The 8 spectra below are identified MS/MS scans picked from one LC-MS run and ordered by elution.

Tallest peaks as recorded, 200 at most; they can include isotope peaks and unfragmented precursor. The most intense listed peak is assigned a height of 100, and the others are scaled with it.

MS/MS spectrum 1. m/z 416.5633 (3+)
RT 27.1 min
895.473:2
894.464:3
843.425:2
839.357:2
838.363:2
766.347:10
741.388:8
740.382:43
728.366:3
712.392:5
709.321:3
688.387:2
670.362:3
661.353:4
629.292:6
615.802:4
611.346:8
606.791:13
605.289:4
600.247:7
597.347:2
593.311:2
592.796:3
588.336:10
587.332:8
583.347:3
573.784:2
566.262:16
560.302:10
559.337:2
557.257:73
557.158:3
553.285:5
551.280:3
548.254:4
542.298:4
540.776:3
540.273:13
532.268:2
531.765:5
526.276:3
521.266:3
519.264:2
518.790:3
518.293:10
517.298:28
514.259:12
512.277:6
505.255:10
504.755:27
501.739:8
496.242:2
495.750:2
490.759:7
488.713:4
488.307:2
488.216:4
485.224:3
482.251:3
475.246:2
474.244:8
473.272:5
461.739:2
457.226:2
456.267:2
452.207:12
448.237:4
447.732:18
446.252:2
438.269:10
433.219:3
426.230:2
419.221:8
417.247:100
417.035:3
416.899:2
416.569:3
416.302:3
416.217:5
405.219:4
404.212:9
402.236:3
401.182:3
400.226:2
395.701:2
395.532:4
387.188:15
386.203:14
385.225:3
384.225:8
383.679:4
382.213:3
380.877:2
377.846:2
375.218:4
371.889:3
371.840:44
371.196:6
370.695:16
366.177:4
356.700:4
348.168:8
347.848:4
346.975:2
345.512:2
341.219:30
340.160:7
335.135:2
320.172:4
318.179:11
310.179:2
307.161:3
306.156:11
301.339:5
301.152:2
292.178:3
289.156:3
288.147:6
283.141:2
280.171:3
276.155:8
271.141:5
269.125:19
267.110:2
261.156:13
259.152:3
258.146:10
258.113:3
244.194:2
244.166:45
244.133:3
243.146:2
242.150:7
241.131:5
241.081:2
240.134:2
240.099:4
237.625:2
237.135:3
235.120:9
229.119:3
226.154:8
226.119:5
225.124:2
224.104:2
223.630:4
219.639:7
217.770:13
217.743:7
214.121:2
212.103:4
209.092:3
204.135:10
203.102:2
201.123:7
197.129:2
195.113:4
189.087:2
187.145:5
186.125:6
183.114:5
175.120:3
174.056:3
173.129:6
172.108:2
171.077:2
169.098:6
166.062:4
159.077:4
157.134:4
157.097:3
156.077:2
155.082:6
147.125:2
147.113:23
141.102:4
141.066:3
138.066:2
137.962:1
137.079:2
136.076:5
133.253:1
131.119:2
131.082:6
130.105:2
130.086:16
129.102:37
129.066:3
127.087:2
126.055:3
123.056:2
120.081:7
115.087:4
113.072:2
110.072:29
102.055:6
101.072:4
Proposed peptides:
1) APHPAITSAGTPK, 99%
Calculated mass: 1246.6670 Da
Mass error: +0.9 ppm
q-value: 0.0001
Protein: Cyclin-dependent kinase 5 activator 1 (Cdk5r1, P61809)
Precursor neutral mass: 1246.668 Da
Assignments: {"147.113": "y1", "244.166": "y2", "402.236": "y4", "473.272": "y5", "560.302": "y6", "661.353": "y7", "169.098": "b2", "306.156": "b3", "474.244": "b5", "237.625": "b5²⁺", "587.332": "b6", "688.387": "b7", "551.280": "b12²⁺", "129.102": "y1-H2O", "130.086": "y1-NH3", "226.154": "y2-H2O", "384.225": "y4-H2O", "542.298": "y6-H2O", "288.147": "b3-H2O", "670.362": "b7-H2O", "141.102": "a2", "446.252": "a5", "559.337": "a6", "110.072": "Imm-H", "130.105": "y1-H2O isotope", "307.161": "b3 isotope", "385.225": "y4-H2O isotope", "475.246": "b5 isotope"}

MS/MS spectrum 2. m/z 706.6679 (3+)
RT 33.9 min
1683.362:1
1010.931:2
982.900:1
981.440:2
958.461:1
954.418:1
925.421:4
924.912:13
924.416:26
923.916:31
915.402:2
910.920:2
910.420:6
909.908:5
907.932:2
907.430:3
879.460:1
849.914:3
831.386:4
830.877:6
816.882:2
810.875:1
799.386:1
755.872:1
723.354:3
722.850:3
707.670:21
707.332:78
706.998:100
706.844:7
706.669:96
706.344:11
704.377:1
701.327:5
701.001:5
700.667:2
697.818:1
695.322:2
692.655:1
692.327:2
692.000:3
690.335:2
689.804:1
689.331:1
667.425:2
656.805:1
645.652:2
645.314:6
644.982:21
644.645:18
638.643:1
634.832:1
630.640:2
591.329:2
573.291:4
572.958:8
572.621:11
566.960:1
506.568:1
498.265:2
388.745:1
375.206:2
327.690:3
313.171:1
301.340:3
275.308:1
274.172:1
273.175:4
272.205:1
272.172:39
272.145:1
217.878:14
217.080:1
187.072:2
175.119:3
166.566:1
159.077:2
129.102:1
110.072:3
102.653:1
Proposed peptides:
1) ADTDTSCRSTPSLERPEPR, 90%
Calculated mass: 2116.9807 Da
Mass error: +0.5 ppm
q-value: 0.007
Protein: IQ motif and SEC7 domain-containing protein 1 (Iqsec1, Q8R0S2)
Precursor neutral mass: 2116.982 Da
Assignments: {"175.119": "y1", "272.172": "y2", "498.265": "y4", "327.690": "y5²⁺", "591.329": "y10²⁺", "634.832": "y11²⁺", "644.645": "y17³⁺", "187.072": "b2", "810.875": "b15²⁺", "923.916": "b17²⁺", "879.460": "y7-NH3", "704.377": "y12-NH3²⁺", "755.872": "y13-NH3²⁺", "799.386": "y14-NH3²⁺", "849.914": "y15-NH3²⁺", "907.430": "y16-NH3²⁺", "915.402": "b17-NH3²⁺", "159.077": "a2", "700.667": "precursor-H2O³⁺", "701.001": "precursor-NH3³⁺", "706.669": "precursor³⁺", "217.080": "DT internal", "273.175": "y2 isotope", "644.982": "y17³⁺ isotope", "645.314": "y17³⁺ 2nd isotope", "645.652": "y17³⁺ 3rd isotope", "706.998": "precursor³⁺ isotope", "707.332": "precursor³⁺ 2nd isotope", "707.670": "precursor³⁺ 3rd isotope", "907.932": "y16-NH3²⁺ isotope", "924.416": "b17²⁺ isotope", "924.912": "b17²⁺ 2nd isotope", "925.421": "b17²⁺ 3rd isotope"}

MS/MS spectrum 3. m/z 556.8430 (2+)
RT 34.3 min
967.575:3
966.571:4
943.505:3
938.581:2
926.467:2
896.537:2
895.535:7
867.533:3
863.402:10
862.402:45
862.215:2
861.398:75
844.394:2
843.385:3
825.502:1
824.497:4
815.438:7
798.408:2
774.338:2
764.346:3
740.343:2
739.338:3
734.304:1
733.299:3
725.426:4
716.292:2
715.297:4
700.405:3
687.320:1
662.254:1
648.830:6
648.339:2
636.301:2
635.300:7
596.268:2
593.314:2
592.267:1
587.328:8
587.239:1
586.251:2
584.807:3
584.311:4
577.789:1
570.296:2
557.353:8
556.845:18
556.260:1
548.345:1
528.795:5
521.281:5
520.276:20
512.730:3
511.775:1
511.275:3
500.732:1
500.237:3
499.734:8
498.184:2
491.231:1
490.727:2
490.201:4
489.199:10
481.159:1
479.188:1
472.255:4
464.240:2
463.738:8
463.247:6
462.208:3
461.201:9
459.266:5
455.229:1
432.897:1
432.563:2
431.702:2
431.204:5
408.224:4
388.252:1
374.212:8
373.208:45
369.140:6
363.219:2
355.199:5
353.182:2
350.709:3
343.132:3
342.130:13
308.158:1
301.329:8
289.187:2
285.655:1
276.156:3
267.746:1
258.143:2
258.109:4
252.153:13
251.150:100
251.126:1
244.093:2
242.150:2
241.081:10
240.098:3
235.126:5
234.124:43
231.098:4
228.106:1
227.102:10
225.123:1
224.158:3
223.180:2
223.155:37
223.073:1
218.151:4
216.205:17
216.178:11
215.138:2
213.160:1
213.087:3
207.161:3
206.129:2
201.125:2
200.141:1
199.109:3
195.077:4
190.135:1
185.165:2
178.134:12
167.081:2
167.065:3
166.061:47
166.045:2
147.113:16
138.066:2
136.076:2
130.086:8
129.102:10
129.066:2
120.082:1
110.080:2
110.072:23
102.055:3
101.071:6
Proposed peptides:
1) IVNRLEVAAK, 90%
Calculated mass: 1111.6713 Da
Mass error: +0.1 ppm
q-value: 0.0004
Protein: Talin-2 (Tln2, Q71LX4)
Precursor neutral mass: 1111.671 Da
Assignments: {"147.113": "y1", "218.151": "y2", "289.187": "y3", "388.252": "y4", "213.160": "b2", "725.426": "b6", "363.219": "b6²⁺", "824.497": "b7", "895.535": "b8", "966.571": "b9", "129.102": "y1-H2O", "130.086": "y1-NH3", "200.141": "y2-H2O", "201.125": "y2-NH3", "185.165": "a2", "938.581": "a9", "556.845": "precursor²⁺", "102.055": "Imm-E", "825.502": "b7 isotope", "896.537": "b8 isotope", "967.575": "b9 isotope"}
Likely co-fragmented peptide: LHPEDFPEK (2+, m/z 556.27): b2 251.150, y2 276.156, y3 373.208, y4 520.276, y5 635.300, b6 739.338, y6 764.346, y7 861.398

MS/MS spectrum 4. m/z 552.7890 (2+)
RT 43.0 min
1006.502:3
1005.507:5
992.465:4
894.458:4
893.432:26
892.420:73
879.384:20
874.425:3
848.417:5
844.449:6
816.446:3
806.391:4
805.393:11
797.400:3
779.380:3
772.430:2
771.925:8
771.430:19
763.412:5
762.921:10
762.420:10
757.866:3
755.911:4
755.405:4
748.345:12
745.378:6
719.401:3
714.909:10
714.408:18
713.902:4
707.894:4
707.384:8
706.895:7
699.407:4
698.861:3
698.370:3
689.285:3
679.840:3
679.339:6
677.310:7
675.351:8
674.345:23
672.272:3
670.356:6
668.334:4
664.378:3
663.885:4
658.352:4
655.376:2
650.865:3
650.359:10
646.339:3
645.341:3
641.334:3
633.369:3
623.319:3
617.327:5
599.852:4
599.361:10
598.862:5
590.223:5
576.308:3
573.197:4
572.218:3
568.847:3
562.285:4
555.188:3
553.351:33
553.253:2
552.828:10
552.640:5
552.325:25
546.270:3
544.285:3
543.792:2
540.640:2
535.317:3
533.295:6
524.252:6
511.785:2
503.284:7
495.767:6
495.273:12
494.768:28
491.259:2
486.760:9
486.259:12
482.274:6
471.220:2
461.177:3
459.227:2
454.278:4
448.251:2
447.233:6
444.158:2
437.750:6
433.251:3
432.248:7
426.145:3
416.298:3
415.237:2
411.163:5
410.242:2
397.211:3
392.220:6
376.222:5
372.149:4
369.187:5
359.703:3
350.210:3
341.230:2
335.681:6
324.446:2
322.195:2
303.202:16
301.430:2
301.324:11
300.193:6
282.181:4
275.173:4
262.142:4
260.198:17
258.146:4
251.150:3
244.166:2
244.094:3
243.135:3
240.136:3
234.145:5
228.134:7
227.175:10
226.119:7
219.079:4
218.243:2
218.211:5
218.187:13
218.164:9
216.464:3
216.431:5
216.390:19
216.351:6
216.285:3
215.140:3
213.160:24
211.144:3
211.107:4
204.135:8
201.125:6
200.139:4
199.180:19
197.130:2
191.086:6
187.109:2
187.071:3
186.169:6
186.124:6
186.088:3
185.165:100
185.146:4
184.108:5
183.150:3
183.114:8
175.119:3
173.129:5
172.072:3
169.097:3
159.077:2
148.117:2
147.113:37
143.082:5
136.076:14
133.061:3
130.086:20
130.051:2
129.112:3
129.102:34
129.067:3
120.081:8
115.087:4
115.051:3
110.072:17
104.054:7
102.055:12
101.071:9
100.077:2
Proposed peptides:
1) VISMGNAEVGK, 99%
Calculated mass: 1103.5645 Da
Mass error: -0.9 ppm
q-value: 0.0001
Protein: DnaJ homolog subfamily C member 27 (Dnajc27, Q8CFP6)
Precursor neutral mass: 1103.563 Da
Assignments: {"147.113": "y1", "204.135": "y2", "303.202": "y3", "432.248": "y4", "503.284": "y5", "617.327": "y6", "674.345": "y7", "805.393": "y8", "892.420": "y9", "1005.507": "y10", "213.160": "b2", "300.193": "b3", "129.102": "y1-H2O", "130.086": "y1-NH3", "186.124": "y2-H2O", "187.109": "y2-NH3", "486.259": "y5-NH3", "282.181": "b3-H2O", "185.165": "a2", "543.792": "precursor-H2O²⁺", "544.285": "precursor-NH3²⁺", "102.055": "Imm-E", "104.054": "Imm-M", "148.117": "y1 isotope", "186.169": "a2 isotope", "433.251": "y4 isotope", "675.351": "y7 isotope", "806.391": "y8 isotope", "1006.502": "y10 isotope"}

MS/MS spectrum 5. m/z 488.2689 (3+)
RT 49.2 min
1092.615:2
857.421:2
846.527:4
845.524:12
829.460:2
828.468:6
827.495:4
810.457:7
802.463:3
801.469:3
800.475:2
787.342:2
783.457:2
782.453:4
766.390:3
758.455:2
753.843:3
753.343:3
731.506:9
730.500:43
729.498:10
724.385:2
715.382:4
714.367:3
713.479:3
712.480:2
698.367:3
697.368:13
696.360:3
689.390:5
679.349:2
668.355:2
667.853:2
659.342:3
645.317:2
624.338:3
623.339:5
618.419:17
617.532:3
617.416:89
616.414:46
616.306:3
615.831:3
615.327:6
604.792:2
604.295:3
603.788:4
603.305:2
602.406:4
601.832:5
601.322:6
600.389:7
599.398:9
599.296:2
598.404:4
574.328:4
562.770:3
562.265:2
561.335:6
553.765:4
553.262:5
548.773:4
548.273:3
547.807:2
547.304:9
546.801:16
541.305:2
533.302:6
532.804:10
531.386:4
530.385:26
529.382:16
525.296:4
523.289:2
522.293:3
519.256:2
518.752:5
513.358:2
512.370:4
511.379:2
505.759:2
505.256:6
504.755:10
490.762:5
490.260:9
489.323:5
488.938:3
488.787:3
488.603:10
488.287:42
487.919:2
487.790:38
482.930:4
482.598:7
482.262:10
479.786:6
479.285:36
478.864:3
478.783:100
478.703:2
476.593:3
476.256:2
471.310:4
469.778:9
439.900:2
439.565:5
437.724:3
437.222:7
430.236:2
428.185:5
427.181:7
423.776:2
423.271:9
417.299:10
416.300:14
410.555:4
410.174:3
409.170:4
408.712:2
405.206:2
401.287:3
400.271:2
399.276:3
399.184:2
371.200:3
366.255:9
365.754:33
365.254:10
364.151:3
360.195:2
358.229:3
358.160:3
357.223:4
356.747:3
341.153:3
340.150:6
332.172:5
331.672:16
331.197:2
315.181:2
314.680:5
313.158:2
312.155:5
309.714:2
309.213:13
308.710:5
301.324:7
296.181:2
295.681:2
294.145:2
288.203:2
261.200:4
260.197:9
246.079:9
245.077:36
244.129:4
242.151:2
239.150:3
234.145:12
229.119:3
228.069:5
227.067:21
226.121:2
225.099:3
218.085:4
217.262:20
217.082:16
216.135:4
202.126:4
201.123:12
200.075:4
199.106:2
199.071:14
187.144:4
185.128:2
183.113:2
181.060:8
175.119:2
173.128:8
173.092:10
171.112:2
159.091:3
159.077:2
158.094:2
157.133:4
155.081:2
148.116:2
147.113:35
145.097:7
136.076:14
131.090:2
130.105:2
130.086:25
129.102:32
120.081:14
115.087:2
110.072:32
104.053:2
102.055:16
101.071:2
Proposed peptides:
1) RRFSDFLGLHSK, 90%
Calculated mass: 1461.7841 Da
Mass error: +0.5 ppm
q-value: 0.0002
Protein: Sorting nexin-2 (Snx2, Q9CWK8)
Precursor neutral mass: 1461.785 Da
Assignments: {"147.113": "y1", "234.145": "y2", "371.200": "y3", "541.305": "y5", "801.469": "y7", "331.672": "b5²⁺", "405.206": "b6²⁺", "490.260": "b8²⁺", "546.801": "b9²⁺", "615.327": "b10²⁺", "129.102": "y1-H2O", "130.086": "y1-NH3", "216.135": "y2-H2O", "296.181": "b2-NH3", "645.317": "b5-NH3", "482.262": "precursor-H2O³⁺", "110.072": "Imm-H", "120.081": "Imm-F", "130.105": "y1-H2O isotope", "131.090": "y1-NH3 isotope", "148.116": "y1 isotope", "332.172": "b5²⁺ isotope", "482.598": "precursor-H2O³⁺ isotope", "482.930": "precursor-H2O³⁺ 2nd isotope", "490.762": "b8²⁺ isotope", "547.304": "b9²⁺ isotope", "547.807": "b9²⁺ 2nd isotope", "615.831": "b10²⁺ isotope"}

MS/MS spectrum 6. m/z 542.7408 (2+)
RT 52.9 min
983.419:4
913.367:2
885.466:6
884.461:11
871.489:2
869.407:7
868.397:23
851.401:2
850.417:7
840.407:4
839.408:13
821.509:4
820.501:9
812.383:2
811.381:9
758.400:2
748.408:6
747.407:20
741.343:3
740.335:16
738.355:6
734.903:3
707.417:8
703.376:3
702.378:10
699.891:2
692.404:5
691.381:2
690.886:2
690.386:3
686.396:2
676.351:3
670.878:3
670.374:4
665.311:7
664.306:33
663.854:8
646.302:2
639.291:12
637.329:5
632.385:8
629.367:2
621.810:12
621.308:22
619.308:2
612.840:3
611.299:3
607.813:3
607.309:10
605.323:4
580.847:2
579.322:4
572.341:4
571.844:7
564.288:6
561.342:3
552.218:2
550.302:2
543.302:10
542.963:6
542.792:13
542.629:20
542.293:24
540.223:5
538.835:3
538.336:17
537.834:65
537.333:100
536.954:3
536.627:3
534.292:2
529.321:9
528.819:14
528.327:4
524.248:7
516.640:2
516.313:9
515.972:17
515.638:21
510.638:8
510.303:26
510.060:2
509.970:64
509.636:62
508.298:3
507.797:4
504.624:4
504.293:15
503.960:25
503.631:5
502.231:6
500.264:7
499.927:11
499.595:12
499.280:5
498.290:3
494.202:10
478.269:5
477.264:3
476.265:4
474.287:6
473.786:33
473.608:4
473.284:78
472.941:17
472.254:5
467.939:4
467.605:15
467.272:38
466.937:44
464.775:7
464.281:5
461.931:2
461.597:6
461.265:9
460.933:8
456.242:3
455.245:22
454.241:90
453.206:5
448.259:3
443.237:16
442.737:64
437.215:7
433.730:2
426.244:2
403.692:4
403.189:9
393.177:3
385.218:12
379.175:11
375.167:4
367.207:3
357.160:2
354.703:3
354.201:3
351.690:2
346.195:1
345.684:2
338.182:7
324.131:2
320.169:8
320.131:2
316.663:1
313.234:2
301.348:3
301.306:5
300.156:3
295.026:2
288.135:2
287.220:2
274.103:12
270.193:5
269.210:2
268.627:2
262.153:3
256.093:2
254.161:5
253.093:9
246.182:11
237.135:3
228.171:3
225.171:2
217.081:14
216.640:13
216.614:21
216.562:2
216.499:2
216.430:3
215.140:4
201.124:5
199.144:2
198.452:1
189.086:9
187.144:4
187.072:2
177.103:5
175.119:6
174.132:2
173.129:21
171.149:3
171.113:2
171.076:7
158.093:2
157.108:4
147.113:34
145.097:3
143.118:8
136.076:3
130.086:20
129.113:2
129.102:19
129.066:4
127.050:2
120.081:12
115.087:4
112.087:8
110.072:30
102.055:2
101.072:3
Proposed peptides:
1) TDGFGIDTCR, 90%
Calculated mass: 1083.4655 Da
Mass error: +1.4 ppm
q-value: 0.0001
Protein: Calpain small subunit 1 (Capns1, O88456)
Precursor neutral mass: 1083.467 Da
Assignments: {"175.119": "y1", "379.175": "y3", "494.202": "y4", "664.306": "y6", "811.381": "y7", "868.397": "y8", "983.419": "y9", "217.081": "b2", "274.103": "b3", "157.108": "y1-H2O", "158.093": "y1-NH3", "646.302": "y6-H2O", "256.093": "b3-H2O", "189.086": "a2", "112.087": "Imm-R-NH3", "120.081": "Imm-F", "129.113": "Imm-R", "665.311": "y6 isotope", "812.383": "y7 isotope", "869.407": "y8 isotope"}
Likely co-fragmented peptide: SLHDALCVVK (2+, m/z 542.79): y1 147.113, b2 201.124, y2 246.182, b3 338.182, y4 448.259, b4 453.206, b5 524.248, y5 561.342, b6 637.329, b7 740.335, y7 747.407, b8 839.408, y8 884.461

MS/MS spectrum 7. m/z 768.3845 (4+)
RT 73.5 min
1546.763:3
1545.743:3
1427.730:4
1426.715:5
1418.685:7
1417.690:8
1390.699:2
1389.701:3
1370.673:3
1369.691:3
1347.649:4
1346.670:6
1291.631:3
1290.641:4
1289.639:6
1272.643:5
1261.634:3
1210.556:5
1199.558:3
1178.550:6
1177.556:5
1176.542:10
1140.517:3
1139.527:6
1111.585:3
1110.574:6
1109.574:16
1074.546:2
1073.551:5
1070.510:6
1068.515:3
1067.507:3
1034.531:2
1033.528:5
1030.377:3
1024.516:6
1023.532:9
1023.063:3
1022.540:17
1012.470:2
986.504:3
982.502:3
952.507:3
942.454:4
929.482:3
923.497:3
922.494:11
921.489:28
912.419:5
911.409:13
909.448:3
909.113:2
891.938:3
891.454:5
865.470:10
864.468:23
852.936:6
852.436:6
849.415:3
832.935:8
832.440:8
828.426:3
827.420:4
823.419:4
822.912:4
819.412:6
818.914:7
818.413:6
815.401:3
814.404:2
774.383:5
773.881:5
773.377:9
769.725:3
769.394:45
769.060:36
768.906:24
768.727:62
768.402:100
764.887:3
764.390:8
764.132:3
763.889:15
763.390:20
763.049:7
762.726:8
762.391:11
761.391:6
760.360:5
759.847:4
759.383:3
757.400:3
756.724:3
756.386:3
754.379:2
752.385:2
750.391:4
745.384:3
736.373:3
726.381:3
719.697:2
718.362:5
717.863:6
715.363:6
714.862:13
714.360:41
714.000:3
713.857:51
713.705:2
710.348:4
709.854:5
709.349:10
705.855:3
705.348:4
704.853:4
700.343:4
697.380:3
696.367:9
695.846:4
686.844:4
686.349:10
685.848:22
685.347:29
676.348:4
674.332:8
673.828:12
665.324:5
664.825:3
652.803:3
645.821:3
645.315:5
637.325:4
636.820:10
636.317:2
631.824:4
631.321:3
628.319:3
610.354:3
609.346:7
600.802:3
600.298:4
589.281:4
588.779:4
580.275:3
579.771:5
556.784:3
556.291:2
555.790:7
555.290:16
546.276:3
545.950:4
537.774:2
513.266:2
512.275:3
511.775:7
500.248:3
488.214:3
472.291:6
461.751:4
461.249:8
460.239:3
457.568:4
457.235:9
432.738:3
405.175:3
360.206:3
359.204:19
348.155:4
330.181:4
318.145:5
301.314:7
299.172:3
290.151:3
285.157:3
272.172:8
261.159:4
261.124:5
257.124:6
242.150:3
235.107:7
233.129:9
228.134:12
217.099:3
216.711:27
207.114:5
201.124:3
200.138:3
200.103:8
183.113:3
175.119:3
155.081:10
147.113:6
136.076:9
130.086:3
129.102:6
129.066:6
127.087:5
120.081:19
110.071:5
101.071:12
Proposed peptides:
1) FSLQERPAGSCLGAQVGPYSTGPASHISPR, 99%
Calculated mass: 3069.5091 Da
Mass error: -0.1 ppm
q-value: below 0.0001
Protein: Calcium/calmodulin-dependent protein kinase kinase 1 (Camkk1, Q8VBY2)
Precursor neutral mass: 3069.509 Da
Assignments: {"175.119": "y1", "272.172": "y2", "359.204": "y3", "472.291": "y4", "609.346": "y5", "864.468": "y8", "432.738": "y8²⁺", "921.489": "y9", "461.249": "y9²⁺", "1022.540": "y10", "511.775": "y10²⁺", "1109.574": "y11", "555.290": "y11²⁺", "1272.643": "y12", "636.820": "y12²⁺", "1369.691": "y13", "685.347": "y13²⁺", "457.235": "y13³⁺", "1426.715": "y14", "713.857": "y14²⁺", "763.390": "y15²⁺", "827.420": "y16²⁺", "891.454": "y18²⁺", "235.107": "b2", "761.391": "b6", "929.482": "b8", "986.504": "b9", "1073.551": "b10", "1176.542": "b11", "588.779": "b11²⁺", "1289.639": "b12", "645.315": "b12²⁺", "1346.670": "b13", "673.828": "b13²⁺", "1417.690": "b14", "709.349": "b14²⁺", "1545.743": "b15", "773.377": "b15²⁺", "822.912": "b16²⁺", "228.134": "y4-NH3²⁺", "750.391": "y7-NH3", "546.276": "y11-H2O²⁺", "676.348": "y13-H2O²⁺", "704.853": "y14-H2O²⁺", "705.348": "y14-NH3²⁺", "754.379": "y15-H2O²⁺", "818.413": "y16-H2O²⁺", "217.099": "b2-H2O", "330.181": "b3-H2O", "579.771": "b11-H2O²⁺", "636.317": "b12-H2O²⁺", "664.825": "b13-H2O²⁺", "665.324": "b13-NH3²⁺", "700.343": "b14-H2O²⁺", "814.404": "b16-NH3²⁺", "1347.649": "b27-H2O²⁺", "207.114": "a2", "1261.634": "a12", "1389.701": "a14", "764.132": "precursor-NH3⁴⁺", "127.087": "GP-CO internal", "129.066": "AG internal", "155.081": "GP internal", "183.113": "SL-H2O internal", "200.103": "AQ internal", "201.124": "SL internal", "233.129": "PY-CO internal", "242.150": "LQ internal", "257.124": "GAQ internal", "261.124": "PY internal", "285.157": "QVG internal", "299.172": "AQV internal", "318.145": "GPY internal", "348.155": "PYS internal", "405.175": "GPYS internal", "101.071": "Imm-Q", "110.071": "Imm-H", "120.081": "Imm-F", "136.076": "Imm-Y", "360.206": "y3 isotope", "457.568": "y13³⁺ isotope", "461.751": "y9²⁺ isotope", "512.275": "y10²⁺ isotope", "555.790": "y11²⁺ isotope", "556.291": "y11²⁺ 2nd isotope", "580.275": "b11-H2O²⁺ isotope", "589.281": "b11²⁺ isotope", "610.354": "y5 isotope", "637.325": "y12²⁺ isotope", "645.821": "b12²⁺ isotope", "674.332": "b13²⁺ isotope", "685.848": "y13²⁺ isotope", "686.349": "y13²⁺ 2nd isotope", "705.855": "y14-NH3²⁺ isotope", "709.854": "b14²⁺ isotope", "714.360": "y14²⁺ isotope", "714.862": "y14²⁺ 2nd isotope", "715.363": "y14²⁺ 3rd isotope", "763.889": "y15²⁺ isotope", "764.390": "precursor-NH3⁴⁺ isotope", "773.881": "b15²⁺ isotope", "774.383": "b15²⁺ 2nd isotope", "818.914": "y16-H2O²⁺ isotope", "819.412": "y16-H2O²⁺ 2nd isotope", "823.419": "b16²⁺ isotope", "865.470": "y8 isotope", "922.494": "y9 isotope", "923.497": "y9 2nd isotope", "1074.546": "b10 isotope", "1110.574": "y11 isotope", "1111.585": "y11 2nd isotope", "1290.641": "b12 isotope", "1390.699": "a14 isotope", "1418.685": "b14 isotope", "1427.730": "y14 isotope"}

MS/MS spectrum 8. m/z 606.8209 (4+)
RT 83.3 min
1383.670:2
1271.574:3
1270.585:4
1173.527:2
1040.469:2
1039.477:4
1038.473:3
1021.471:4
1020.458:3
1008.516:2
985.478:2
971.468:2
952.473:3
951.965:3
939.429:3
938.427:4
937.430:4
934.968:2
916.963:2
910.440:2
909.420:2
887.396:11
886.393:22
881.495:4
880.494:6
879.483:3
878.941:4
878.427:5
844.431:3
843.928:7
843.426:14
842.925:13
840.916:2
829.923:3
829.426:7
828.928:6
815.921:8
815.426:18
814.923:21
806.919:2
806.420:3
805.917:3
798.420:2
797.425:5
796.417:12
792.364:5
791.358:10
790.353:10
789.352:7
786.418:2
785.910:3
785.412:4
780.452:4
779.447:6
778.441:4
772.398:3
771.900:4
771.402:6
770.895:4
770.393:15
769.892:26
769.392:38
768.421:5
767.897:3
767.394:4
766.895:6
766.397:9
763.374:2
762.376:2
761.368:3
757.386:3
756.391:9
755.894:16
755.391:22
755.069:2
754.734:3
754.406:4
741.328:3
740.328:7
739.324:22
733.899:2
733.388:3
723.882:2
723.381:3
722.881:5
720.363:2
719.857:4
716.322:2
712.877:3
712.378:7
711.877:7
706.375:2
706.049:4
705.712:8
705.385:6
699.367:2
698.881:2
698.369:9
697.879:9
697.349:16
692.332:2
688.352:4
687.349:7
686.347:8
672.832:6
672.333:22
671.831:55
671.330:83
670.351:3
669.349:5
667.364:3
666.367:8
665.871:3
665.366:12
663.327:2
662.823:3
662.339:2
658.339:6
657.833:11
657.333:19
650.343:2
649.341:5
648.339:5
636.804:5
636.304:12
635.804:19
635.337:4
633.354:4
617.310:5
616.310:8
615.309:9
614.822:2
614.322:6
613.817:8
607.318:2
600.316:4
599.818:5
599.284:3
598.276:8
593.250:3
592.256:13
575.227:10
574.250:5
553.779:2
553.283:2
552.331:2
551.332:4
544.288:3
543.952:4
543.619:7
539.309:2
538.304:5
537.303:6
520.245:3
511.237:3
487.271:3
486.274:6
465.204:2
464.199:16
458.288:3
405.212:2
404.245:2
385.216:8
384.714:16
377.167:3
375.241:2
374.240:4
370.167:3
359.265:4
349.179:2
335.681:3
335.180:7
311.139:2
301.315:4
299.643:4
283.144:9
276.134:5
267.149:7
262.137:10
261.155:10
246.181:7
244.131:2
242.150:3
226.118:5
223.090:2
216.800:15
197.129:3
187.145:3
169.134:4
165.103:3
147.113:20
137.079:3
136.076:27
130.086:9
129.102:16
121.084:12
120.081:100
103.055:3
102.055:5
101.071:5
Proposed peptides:
1) YFMRVVPSDAQQARAMVDIVK, 99%
Calculated mass: 2423.2454 Da
Mass error: +3.8 ppm
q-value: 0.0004
Protein: Metabotropic glutamate receptor 5 (Grm5, Q3UVX5)
Precursor neutral mass: 2423.254 Da
Assignments: {"147.113": "y1", "246.181": "y2", "359.265": "y3", "665.366": "y12²⁺", "722.881": "y13²⁺", "766.397": "y14²⁺", "814.923": "y15²⁺", "543.619": "y15³⁺", "705.385": "y19³⁺", "754.406": "y20³⁺", "311.139": "b2", "598.276": "b4", "299.643": "b4²⁺", "697.349": "b5", "349.179": "b5²⁺", "796.417": "b6", "129.102": "y1-H2O", "130.086": "y1-NH3", "805.917": "y15-H2O²⁺", "283.144": "a2", "669.349": "a5", "768.421": "a6", "101.071": "Imm-Q", "120.081": "Imm-F", "136.076": "Imm-Y", "121.084": "Imm-F isotope", "137.079": "Imm-Y isotope", "543.952": "y15³⁺ isotope", "544.288": "y15³⁺ 2nd isotope", "599.284": "b4 isotope", "665.871": "y12²⁺ isotope", "670.351": "a5 isotope", "723.381": "y13²⁺ isotope", "723.882": "y13²⁺ 2nd isotope", "754.734": "y20³⁺ isotope", "755.069": "y20³⁺ 2nd isotope", "766.895": "y14²⁺ isotope", "767.394": "y14²⁺ 2nd isotope", "767.897": "y14²⁺ 3rd isotope", "797.425": "b6 isotope", "806.420": "y15-H2O²⁺ isotope", "806.919": "y15-H2O²⁺ 2nd isotope", "815.426": "y15²⁺ isotope", "815.921": "y15²⁺ 2nd isotope"}
Likely co-fragmented peptide: RSIEEACFTLQYLNK (3+, m/z 605.64): y2 261.155, y3 374.240, y4 537.303, b5 615.309, b6 686.347, y6 778.441, b7 789.352

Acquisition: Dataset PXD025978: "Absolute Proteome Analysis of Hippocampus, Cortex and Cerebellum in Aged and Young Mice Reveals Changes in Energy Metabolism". The sample under study is from Mus musculus. Proteins were proteolysed with trypsin. Spectra were acquired by HCD fragmentation; the instrument was Q Exactive HF.